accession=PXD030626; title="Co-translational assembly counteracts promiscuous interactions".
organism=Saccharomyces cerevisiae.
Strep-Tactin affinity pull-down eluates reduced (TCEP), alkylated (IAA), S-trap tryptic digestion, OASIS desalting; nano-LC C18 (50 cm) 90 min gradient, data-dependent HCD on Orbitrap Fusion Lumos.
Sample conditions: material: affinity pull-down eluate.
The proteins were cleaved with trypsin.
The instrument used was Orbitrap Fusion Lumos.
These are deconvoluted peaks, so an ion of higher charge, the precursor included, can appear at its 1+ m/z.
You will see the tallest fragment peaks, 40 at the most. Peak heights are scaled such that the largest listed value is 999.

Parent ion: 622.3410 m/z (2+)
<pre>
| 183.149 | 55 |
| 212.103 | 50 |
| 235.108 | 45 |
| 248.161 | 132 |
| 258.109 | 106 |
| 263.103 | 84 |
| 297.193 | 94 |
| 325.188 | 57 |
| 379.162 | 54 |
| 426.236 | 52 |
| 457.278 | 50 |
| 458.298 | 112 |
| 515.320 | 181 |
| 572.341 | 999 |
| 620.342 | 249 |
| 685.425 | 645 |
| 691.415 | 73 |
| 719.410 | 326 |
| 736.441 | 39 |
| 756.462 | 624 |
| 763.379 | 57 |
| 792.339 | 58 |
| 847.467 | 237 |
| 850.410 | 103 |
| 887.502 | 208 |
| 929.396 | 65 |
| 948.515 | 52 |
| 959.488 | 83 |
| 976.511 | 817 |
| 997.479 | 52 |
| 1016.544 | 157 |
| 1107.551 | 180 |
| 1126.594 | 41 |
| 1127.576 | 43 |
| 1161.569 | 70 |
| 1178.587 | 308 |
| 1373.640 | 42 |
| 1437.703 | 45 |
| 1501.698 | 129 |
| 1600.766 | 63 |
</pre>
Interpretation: VQEMALGGPITK (confident, 99%)
Molecular formula: C54H94N14O17S | Theoretical neutral mass: 1242.6642 Da | Precursor mass error: +2.6 ppm | Matched intensity: 49% | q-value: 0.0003 | Organism: Saccharomyces cerevisiae | Measured neutral mass: 1242.667 Da | Cleavage: one end was not made by the enzyme
Fragment matches:
ion	m/z
y2+	248.161
y4+	458.298
y5+	515.320
y6+	572.341
y7+	685.425
y8+	756.462
y9+	887.502
y10+	1016.544
y11-H2O+	1126.594
y11-NH3+	1127.576
internal GGP	212.103
internal QE	258.109
internal LGGP	325.188